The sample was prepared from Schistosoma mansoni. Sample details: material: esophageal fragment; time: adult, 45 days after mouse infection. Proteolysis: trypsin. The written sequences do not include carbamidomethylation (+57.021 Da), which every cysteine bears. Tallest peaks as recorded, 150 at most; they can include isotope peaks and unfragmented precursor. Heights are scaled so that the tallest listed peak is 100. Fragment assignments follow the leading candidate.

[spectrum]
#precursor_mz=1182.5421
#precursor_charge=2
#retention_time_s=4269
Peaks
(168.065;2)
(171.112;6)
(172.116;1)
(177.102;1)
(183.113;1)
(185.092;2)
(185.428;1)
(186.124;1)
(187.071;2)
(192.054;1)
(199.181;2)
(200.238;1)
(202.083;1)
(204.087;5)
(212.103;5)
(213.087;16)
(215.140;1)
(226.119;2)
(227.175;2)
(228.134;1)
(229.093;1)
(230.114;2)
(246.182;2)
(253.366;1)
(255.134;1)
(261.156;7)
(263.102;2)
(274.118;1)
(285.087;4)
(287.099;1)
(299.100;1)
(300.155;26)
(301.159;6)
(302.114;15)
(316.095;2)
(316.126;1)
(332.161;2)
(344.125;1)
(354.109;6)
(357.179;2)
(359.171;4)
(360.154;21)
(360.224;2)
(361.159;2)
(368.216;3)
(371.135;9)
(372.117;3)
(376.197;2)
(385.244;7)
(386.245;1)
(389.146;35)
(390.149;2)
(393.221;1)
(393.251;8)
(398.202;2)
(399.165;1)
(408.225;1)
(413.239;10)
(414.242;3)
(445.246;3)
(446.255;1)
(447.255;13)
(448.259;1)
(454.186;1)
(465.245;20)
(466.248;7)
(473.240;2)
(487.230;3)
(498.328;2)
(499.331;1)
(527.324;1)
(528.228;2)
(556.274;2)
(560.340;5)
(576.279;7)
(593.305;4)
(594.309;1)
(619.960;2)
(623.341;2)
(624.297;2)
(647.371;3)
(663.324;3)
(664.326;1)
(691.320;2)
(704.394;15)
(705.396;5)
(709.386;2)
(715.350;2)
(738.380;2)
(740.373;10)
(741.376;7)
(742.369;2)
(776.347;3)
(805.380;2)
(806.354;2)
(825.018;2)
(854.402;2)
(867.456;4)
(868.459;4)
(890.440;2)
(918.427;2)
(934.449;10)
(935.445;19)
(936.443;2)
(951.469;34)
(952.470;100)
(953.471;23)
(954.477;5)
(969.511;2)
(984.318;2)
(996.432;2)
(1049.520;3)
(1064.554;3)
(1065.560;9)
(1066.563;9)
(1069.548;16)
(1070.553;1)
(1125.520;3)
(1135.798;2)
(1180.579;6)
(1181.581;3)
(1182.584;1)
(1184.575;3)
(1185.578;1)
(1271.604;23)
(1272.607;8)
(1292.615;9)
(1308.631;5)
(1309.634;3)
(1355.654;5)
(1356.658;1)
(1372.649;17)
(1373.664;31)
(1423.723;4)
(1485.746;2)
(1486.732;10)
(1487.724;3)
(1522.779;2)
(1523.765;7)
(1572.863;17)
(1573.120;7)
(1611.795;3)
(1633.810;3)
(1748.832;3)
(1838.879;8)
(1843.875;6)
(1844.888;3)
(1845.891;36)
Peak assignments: y2 +VK = 246.182, y3 +N = 360.224, y4 +S = 447.255, y5 +L = 560.340, y6 +S = 647.371, y7 +G = 704.394, y8 +Y = 867.456, y10 +TT = 1069.548, y11 +D = 1184.575, y12 +S = 1271.604, y13 +T = 1372.649, y14 +L = 1485.746, b2 +WD = 302.114, b3 +S = 389.146, y9-NH3 = 951.469, b3-H2O = 371.135, a2 = 274.118, internal MPD = 344.125, internal PDF = 360.154, internal PDFL = 473.240, internal PDF 13C = 361.159, b3 13C = 390.149, y4 13C = 448.259, y7 13C = 705.396, y8 13C = 868.459, y10 13C = 1070.553, y11 13C = 1185.578, y12 13C = 1272.607
Best candidate: WDSMPDFLTSDTTYGSLSNVK
Estimated probability: 99%
Modifications: none; Bonds covered: 14 of 20; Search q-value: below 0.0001; Protein match: MRH domain-containing protein (A0A3Q0KQP6); Protein's organism: Schistosoma mansoni; Residues whose order the peaks leave open: W1-D2, M4-F7, V20-K21
Another precursor seems to contribute: LGELLNNSTLQDIPNFQGFNK [z=2] - b2 = 171.112, y2 = 261.156, b3 = 300.155, y3 = 408.225, b4 = 413.239, y4 = 465.245, y5 = 593.305, y6 = 740.373, y9 = 1064.554